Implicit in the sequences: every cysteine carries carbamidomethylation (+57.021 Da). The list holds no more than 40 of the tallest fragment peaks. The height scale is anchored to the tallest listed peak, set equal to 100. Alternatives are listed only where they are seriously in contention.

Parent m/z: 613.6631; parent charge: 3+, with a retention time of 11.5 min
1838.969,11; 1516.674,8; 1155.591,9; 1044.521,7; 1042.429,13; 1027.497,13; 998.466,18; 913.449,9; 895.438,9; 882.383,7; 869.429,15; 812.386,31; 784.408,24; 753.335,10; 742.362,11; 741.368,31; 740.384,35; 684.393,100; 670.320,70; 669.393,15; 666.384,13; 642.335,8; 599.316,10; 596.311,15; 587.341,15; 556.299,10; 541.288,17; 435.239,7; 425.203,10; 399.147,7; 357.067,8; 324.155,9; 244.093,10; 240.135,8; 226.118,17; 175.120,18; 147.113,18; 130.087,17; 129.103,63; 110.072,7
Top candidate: RAQANEAATNKPPETIK
Confidence: 99%
Molecular formula: C77H131N25O27
Precursor error: +1.5 ppm
Intensity explained: 66%
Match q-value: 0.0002
Precursor neutral mass: 1837.967 Da
Peak annotations: y1 147.113 | y5 587.341 | y6 684.393 | b5 541.288 | b6 670.320 | b7 741.368 | b8 812.386 | b9 913.449 | b10 1027.497 | b11 1155.591 | y1-H2O 129.103 | y1-NH3 130.087 | y6-H2O 666.384 | b9-H2O 895.438 | a6 642.335 | a8 784.408 | p 1838.969 | NE internal 244.093 | PPE internal 324.155 | PPET internal 425.203

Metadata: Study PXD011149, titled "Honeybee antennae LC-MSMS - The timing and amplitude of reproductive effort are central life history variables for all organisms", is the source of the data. The sample comes from Apis mellifera. The digesting enzyme was trypsin. Analysis was carried out on Q Exactive.